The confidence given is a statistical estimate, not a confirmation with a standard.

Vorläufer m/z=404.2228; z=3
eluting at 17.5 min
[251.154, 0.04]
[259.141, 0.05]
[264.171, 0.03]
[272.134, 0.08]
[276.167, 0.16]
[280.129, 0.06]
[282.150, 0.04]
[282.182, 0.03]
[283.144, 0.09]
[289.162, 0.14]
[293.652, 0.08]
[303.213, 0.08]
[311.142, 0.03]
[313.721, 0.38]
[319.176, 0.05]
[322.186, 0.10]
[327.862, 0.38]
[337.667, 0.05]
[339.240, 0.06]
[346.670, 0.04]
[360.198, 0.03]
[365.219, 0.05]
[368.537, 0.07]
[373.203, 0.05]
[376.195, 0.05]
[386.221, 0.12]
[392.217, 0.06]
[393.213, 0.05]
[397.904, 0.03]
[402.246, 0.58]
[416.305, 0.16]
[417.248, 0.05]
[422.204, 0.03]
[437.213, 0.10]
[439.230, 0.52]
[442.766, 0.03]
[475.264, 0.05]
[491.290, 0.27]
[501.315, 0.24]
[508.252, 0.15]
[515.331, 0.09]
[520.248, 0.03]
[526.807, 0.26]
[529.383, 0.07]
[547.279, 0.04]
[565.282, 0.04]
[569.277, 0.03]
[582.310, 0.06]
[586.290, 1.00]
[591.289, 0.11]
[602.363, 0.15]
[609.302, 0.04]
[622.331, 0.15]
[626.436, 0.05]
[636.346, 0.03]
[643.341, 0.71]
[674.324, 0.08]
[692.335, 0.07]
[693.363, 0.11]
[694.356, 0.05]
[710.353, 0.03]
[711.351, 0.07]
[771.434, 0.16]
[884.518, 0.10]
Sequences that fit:
1) AHLDATTVLNR, 0.99
Modified residues: none | Calculated monoisotopic mass: 1209.6466 Da | Precursor error: -0.0 ppm | Intensity explained: 22% | Bond coverage: 7 of 10 | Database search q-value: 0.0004 | Source protein: ATP synthase subunit beta (atpD, Q1CX36) | Position in protein: 332-342 | Protein's organism: Myxococcus xanthus | Residues whose order the peaks leave open: A1-L3, N10-R11
Ions assigned: 289.162: y2, 402.246: y3, 501.315: y4, 602.363: y5, 322.186: b3, 437.213: b4, 508.252: b5, 609.302: b6, 710.353: b7, 272.134: y2-NH3, 591.289: b6-H2O, 692.335: b7-H2O, 346.670: b7-H2O++

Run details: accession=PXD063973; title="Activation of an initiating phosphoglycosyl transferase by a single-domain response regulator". Origin (species): Myxococcus xanthus DK 1622. Experimental condition: strain: DK1622 background; material: cells. Digestion: trypsin. The mass spectrometer used was Orbitrap Exploris 480, with HCD as the fragmentation method.